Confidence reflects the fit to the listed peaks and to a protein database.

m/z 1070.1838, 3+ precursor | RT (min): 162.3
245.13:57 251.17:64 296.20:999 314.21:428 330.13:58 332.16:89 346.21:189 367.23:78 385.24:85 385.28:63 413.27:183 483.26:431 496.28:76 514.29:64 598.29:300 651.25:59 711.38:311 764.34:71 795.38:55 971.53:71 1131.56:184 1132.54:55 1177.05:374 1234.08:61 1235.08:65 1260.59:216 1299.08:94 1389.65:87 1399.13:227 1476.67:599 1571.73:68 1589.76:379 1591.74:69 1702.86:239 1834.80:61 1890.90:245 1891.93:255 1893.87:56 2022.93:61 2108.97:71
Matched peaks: 346.21 y4, 483.26 y5 +H, 598.29 y6 +D, 711.38 y7 +L, 971.53 y9 +FI, 1131.56 y10 +C[+57.0215], 1260.59 y11 +E, 1389.65 y12 +E, 1476.67 y13 +S, 1589.76 y14 +L, 795.38 y14++, 1702.86 y15 +L, 1890.90 y17 +GM, 2108.97 y19 +SM, 1177.05 y21++ +PF, 1234.08 y22++ +N, 314.21 b3 +VTL, 413.27 b4 +V, 1571.73 y14-H2O, 296.20 b3-H2O, 245.13 int PF, 330.13 int AEE, 332.16 int PFS, 385.24 int TLVA
Putative peptide: VTLVAEENPFSMGMLLSEEC[+57.0215]FILDHGAAK
Confidence: 0.99
PTMs: carbamidomethylation on C20
Intensity explained: 80%
Bonds covered: 17 of 28
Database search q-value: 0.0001
Species: Mus musculus
Observed mass: 3207.530 Da

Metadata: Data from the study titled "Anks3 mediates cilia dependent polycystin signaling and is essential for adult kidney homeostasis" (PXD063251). The material is from Mus musculus. The sample: strain: Pkd1 flox/flox; Pax8rtTA; TetOCre; material: primary kidney cell culture; extract: anti-Anks3 immunoprecipitate, 75 kDa gel band. Proteins were subjected to digestion with trypsin. Mass spectrometer: Q Exactive Plus.